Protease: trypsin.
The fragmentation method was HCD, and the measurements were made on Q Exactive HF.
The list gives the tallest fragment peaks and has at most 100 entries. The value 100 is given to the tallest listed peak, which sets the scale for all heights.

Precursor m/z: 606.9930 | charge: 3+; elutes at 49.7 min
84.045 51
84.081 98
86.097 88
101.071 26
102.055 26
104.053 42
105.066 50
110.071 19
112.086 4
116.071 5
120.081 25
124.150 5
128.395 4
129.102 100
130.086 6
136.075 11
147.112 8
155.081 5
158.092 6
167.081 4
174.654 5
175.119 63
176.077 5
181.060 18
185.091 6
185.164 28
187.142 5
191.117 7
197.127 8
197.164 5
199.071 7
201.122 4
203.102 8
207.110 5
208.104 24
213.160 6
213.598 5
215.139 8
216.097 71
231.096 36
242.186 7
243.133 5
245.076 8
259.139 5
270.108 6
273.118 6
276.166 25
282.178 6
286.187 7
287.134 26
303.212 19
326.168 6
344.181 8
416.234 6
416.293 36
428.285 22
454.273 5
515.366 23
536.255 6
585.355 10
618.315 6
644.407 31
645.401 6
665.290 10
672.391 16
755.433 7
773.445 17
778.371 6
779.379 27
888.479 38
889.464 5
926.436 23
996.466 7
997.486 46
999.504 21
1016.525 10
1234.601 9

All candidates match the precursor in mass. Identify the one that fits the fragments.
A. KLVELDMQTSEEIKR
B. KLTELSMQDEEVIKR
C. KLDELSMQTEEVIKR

Answer: B

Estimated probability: 99%
Ions assigned: 84.045: Imm-E-H2O | 84.081: Imm-K-NH3 | 86.097: Imm-L/I | 101.071: Imm-Q | 102.055: Imm-E | 104.053: Imm-M | 112.086: Imm-R-NH3 | 158.092: y1-NH3 | 175.119: y1 | 242.186: b2 | 286.187: y2-NH3 | 303.212: y2 | 326.168: LTE-H2O internal | 344.181: LTE internal | 416.293: y3 | 454.273: b4-H2O | 515.366: y4 | 585.355: b5 | 644.407: y5 | 672.391: b6 | 755.433: y6-H2O | 773.445: y6 | 888.479: y7 | 999.504: y8-NH3 | 1016.525: y8 | 1234.601: y10